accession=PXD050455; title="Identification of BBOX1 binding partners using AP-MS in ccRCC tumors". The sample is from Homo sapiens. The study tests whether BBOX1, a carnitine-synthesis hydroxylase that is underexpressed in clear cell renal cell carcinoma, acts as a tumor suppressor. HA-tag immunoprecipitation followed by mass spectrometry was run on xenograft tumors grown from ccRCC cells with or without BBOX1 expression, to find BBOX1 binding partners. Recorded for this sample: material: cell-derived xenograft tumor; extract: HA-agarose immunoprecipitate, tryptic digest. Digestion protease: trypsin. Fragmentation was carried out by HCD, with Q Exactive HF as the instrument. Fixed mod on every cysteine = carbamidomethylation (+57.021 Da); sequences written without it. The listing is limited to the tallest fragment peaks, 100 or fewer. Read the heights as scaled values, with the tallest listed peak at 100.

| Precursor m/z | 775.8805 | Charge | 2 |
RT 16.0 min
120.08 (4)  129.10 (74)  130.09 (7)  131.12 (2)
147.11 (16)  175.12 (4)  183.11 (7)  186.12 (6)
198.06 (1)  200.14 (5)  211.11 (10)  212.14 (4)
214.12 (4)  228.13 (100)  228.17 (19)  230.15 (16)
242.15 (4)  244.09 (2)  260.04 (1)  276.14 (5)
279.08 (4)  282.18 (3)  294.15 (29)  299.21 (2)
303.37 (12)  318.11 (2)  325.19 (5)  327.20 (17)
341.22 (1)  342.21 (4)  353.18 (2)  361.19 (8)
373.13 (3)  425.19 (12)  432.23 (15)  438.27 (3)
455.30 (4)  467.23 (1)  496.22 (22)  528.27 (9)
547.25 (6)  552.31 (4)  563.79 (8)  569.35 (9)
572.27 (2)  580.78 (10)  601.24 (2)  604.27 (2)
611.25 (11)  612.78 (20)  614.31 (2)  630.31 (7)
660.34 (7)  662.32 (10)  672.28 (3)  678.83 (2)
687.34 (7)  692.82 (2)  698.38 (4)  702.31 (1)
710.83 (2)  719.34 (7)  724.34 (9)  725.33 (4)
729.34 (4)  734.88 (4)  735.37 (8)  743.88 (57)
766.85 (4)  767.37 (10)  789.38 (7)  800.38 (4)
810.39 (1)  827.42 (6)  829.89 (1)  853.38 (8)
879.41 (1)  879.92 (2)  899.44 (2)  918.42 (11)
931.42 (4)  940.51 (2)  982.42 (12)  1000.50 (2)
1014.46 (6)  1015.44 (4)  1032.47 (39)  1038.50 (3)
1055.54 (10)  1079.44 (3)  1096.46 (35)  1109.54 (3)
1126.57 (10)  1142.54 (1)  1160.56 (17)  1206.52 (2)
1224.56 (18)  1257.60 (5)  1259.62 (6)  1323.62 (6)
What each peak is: 147.11 = y1 +K, 294.15 = y2 +M[Oxidation], 425.19 = y3 +M, 496.22 = y4 +A, 611.25 = y5 +D, 724.34 = y6 +L, 853.38 = y7 +E, 982.42 = y8 +E, 1096.46 = y9 +N, 1224.56 = y10 +K, 612.78 = y10++, 1323.62 = y11 +V, 662.32 = y11++, 719.34 = y12++ +N, 228.13 = b2 +LN, 327.20 = b3 +V, 455.30 = b4 +K, 569.35 = b5 +N, 698.38 = b6 +E, 827.42 = b7 +E, 940.51 = b8 +L, 1055.54 = b9 +D, 528.27 = b9++, 1126.57 = b10 +A, 563.79 = b10++, 1257.60 = b11 +M, 129.10 = y1-H2O, 130.09 = y1-NH3, 230.15 = y2-CH4SO, 276.14 = y2-H2O, 361.19 = y3-CH4SO, 432.23 = y4-CH4SO, 547.25 = y5-CH4SO, 660.34 = y6-CH4SO, 789.38 = y7-CH4SO, 918.42 = y8-CH4SO, 1032.47 = y9-CH4SO, 1079.44 = y9-NH3, 1160.56 = y10-CH4SO, 580.78 = y10-CH4SO++, 604.27 = y10-NH3++, 687.34 = y12-CH4SO++, 710.83 = y12-NH3++, 211.11 = b2-NH3, 438.27 = b4-NH3, 552.31 = b5-NH3, 810.39 = b7-NH3, 1038.50 = b9-NH3, 1109.54 = b10-NH3, 200.14 = a2, 299.21 = a3, 743.88 = p-CH4SO++, 767.37 = p-NH3++, 186.12 = int. NV-CO, 214.12 = int. NV, 228.17 = int. VK, 244.09 = int. NE, 279.08 = int. MM[Oxidation], 318.11 = int. DAM, 342.21 = int. NVK, 373.13 = int. NEE
Assignment: LNVKNEELDAMM[Oxidation]K
Reliability: confident
Modifications: oxidation on M12 | Formula: C64H111N17O23S2 | Error: -1.0 ppm | Share of listed intensity explained: 86% | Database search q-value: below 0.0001 | Observed mass: 1549.746 Da | Residues the ladder does not order: none